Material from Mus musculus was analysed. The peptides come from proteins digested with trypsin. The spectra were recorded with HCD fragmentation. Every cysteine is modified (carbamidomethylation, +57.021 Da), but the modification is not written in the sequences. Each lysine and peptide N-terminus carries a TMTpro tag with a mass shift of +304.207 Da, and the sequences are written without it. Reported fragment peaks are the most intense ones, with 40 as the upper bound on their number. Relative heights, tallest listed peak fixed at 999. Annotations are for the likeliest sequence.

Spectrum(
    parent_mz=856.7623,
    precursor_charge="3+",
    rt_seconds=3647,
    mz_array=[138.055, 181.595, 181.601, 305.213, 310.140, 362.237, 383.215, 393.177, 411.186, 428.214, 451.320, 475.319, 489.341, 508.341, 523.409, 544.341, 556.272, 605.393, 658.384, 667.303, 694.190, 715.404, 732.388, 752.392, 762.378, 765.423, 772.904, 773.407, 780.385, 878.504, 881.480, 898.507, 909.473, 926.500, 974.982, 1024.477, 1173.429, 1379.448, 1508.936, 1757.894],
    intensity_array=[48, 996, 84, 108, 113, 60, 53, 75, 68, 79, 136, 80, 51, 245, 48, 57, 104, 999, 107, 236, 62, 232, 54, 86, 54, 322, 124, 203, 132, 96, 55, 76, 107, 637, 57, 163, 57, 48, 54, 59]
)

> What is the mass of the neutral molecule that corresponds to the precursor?
2567.265 Da, where the mass equals 3 times (m/z − 1.00728).

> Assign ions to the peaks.
605.393 -> y3 | 926.500 -> b7-H3PO4 | 765.423 -> y4 | 508.341 -> y2 | 667.303 -> int PPDTQQ | 715.404 -> b5-H3PO4 | 773.407 -> y11 2+ M+1 | 1024.477 -> b7 | 451.320 -> y1 | 772.904 -> y11 2+ | 310.140 -> int PPD | 305.213 -> whole tag | 658.384 -> b4-H3PO4 | 878.504 -> y5 | 475.319 -> b2 | 411.186 -> int PPDT | 362.237 -> b1 | 544.341 -> b3-H3PO4 | 383.215 -> y4 2+

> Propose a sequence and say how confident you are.
GIS(+79.97)NGPNPPDTQQLCPGK
Confidence in the match: high
Next best: none in contention

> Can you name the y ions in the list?
y1, y2, y3, y4, y5 and y11.

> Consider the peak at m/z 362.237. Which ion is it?
The identity of the m/z 362.237 peak is b1: the first residue (G), charge 1+.

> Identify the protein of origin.
Tensin-3 (Tns3, Q5SSZ5), residues 646 to 663.

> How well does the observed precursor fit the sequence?
That is an error of -1.9 ppm, since the calculated m/z is 856.7640.